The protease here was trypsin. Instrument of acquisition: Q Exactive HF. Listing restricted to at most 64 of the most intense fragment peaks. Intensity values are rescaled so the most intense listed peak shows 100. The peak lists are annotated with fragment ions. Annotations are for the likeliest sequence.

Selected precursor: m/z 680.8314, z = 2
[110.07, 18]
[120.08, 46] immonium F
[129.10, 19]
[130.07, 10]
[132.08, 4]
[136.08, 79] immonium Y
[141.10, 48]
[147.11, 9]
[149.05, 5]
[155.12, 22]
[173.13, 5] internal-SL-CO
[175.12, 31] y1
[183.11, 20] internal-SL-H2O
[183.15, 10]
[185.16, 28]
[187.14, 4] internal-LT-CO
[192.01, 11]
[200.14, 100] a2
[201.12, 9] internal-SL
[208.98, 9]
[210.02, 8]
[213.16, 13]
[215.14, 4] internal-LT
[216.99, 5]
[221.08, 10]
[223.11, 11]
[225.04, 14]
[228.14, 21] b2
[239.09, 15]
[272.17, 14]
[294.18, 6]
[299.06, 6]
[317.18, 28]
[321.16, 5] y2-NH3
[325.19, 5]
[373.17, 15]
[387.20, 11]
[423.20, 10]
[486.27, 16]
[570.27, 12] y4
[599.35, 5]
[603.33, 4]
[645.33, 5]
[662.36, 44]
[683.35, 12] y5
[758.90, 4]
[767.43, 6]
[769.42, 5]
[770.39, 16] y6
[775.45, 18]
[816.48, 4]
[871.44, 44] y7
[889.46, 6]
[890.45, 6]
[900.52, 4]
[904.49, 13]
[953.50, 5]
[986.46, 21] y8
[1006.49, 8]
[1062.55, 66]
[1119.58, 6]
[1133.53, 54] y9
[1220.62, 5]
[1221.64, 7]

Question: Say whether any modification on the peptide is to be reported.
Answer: No, none.

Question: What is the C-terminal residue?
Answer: Arginine [R].

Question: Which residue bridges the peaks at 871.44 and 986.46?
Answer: Spacing 115.02 -> aspartate (D), residue mass 115.03.

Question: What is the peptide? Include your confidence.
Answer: NIFDTSLTMYR
Estimated probability: 99%

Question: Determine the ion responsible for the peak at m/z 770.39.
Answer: The identity of the m/z 770.39 peak is y6: the last 6 residues (SLTMYR), charge 1+.

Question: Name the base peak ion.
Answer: Assignment for m/z 200.14: a2, i.e. the first 2 residues (NI), charge 1+, minus CO.